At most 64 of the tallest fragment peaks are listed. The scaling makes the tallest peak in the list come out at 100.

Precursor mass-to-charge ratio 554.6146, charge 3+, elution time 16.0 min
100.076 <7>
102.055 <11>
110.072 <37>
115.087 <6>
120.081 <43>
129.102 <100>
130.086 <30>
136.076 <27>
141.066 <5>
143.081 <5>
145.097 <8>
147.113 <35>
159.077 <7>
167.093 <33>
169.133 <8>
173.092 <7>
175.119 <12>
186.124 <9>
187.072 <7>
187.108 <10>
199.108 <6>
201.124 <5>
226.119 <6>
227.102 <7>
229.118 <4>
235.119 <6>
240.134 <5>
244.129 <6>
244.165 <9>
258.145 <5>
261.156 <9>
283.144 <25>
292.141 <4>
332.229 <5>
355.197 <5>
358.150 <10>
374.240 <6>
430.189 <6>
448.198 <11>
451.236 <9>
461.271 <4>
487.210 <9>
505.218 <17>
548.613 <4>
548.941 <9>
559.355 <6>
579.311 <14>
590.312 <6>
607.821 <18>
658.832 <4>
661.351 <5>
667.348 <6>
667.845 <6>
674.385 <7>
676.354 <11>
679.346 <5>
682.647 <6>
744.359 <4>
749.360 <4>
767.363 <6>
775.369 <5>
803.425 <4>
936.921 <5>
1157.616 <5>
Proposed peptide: FYH[Carbamidomethyl]PEKEDGKLNK
Match confidence: 0.80
Precursor neutral mass: 1660.822 Da
Peaks accounted for: E immonium 102.06, H immonium 110.07, F immonium 120.08, y1-18 129.10, y1-17 130.09, Y immonium 136.08, y1 147.11, internal-GK 186.12, internal-PE-28 199.11, internal-PE 227.10, internal-EK-18 240.13, y2-17 244.13, internal-EK 258.15, y2 261.16, a2 283.14, internal-H[Carbamidomethyl]P 292.14, internal-PEK 355.20, internal-YH[Carbamidomethyl] 358.15, y3 374.24, y11(3+) 451.24, b3-18 487.21, b3 505.22, precursor-18(3+) 548.61, precursor-17(3+) 548.94, y5 559.36, y10(2+) 579.31, y11-18(2+) 667.35, y11-17(2+) 667.85, y6 674.39, y11(2+) 676.35, b12-18(2+) 749.36, y7 803.43, y10 1157.62

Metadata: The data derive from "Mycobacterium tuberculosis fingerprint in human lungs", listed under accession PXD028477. Species in the dataset: Homo sapiens and Mycobacterium tuberculosis H37Rv. The sample: material: exhaled breath condensate; extract: total protein, trypsin digest. Proteins were subjected to digestion with trypsin. Run on Q Exactive HF-X.